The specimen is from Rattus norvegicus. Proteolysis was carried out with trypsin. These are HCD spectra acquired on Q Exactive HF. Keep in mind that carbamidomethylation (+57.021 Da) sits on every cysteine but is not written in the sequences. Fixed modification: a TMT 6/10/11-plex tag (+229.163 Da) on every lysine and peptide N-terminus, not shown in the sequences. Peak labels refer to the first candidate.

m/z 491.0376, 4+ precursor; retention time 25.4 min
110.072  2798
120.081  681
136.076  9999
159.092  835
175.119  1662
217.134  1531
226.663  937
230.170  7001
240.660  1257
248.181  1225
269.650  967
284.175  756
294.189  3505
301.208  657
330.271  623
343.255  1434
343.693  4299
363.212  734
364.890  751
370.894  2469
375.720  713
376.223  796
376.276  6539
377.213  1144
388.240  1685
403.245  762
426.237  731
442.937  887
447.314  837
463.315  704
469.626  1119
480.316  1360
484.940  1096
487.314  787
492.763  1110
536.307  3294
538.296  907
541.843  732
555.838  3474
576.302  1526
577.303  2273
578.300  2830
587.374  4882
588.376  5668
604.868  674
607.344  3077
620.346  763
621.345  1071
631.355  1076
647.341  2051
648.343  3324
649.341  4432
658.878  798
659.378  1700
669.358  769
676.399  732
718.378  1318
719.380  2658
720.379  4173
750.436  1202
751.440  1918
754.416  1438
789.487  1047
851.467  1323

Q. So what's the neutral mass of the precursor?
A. In daltons, 1960.121, from (m/z − 1.00728) × 4.

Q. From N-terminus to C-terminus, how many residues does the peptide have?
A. 11 residues.

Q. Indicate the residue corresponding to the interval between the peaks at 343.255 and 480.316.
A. The interval measures 137.061 and matches histidine (H), residue mass 137.059.

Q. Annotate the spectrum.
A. 376.276 -> y_1 +K; 536.307 -> y_2 +C; 607.344 -> y_3 +A; 754.416 -> y_4 +F; 851.467 -> y_5 +P; 426.237 -> y_5^2; 604.868 -> y_6^2 +K; 343.255 -> b_1 +I; 480.316 -> b_2 +H; 240.660 -> b_2^2; 284.175 -> b_3^2 +S; 377.213 -> b_5^2 +GE; 555.838 -> b_6^2 +K; 370.894 -> b_6^3; 403.245 -> b_7^3 +P; 110.072 -> Imm-H; 120.081 -> Imm-F; 230.170 -> whole tag

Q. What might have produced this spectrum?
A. IHSGEKPFACK, probability 0.99

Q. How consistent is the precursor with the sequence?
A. The computed m/z is 491.0366; the error is therefore +2.0 ppm.

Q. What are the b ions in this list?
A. b1, b2, b3, b5, b6 and b7.